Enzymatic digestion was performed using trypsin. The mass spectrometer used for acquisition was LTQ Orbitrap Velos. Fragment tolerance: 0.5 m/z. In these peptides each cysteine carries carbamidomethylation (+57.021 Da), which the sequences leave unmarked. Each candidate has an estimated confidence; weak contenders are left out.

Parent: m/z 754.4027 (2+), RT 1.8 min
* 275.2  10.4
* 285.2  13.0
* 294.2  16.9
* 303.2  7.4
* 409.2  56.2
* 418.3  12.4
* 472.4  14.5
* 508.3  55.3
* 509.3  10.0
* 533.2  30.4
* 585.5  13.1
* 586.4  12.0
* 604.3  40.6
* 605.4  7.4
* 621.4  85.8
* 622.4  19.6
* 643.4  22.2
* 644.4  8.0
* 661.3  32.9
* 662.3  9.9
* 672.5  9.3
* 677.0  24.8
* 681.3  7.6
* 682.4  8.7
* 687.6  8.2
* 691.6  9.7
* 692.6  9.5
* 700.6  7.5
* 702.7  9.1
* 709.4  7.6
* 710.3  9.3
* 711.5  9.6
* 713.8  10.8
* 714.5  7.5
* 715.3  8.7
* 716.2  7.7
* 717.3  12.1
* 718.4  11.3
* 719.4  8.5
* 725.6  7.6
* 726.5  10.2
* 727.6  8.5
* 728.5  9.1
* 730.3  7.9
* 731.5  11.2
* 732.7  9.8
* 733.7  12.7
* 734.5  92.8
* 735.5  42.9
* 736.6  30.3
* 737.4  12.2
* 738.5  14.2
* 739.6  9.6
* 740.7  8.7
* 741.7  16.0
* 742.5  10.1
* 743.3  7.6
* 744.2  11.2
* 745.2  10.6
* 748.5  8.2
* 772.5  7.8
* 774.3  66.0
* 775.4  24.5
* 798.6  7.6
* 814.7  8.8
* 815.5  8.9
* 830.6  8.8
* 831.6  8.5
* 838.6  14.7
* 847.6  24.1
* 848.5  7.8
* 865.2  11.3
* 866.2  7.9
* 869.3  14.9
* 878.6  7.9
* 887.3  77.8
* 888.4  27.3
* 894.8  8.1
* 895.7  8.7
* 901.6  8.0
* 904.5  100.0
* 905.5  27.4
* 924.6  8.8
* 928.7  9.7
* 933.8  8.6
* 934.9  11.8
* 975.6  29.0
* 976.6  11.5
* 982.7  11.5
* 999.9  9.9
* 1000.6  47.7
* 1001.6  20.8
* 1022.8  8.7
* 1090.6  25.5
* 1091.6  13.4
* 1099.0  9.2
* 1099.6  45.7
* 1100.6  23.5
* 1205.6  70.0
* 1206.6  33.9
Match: [Acetyl]-LFDDAGLILVDFK 90%
Mods: acetylation on the N-terminus | Bond coverage: 11 of 12 | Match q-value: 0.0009 | Measured neutral mass: 1506.791 Da | Order not shown by the fragments: F12-K13
Labelled peaks: 275.2 = a2, 285.2 = b2-H2O, 294.2 = y2, 303.2 = b2, 409.2 = y3, 418.3 = b3, 508.3 = y4, 509.3 = y4 iso1, 533.2 = b4, 604.3 = b5, 605.4 = b5 iso1, 621.4 = y5, 622.4 = y5 iso1, 643.4 = b6-H2O, 644.4 = b6-H2O iso1, 661.3 = b6, 662.3 = b6 iso1, 677.0 = y12^2, 734.5 = y6, 735.5 = y6 iso1, 774.3 = b7, 775.4 = b7 iso1, 830.6 = y7-NH3, 847.6 = y7, 848.5 = y7 iso1, 887.3 = b8, 888.4 = b8 iso1, 904.5 = y8, 905.5 = y8 iso1, 975.6 = y9, 976.6 = y9 iso1, 1000.6 = b9, 1001.6 = b9 iso1, 1090.6 = y10, 1091.6 = y10 iso1, 1099.6 = b10, 1100.6 = b10 iso1, 1205.6 = y11, 1206.6 = y11 iso1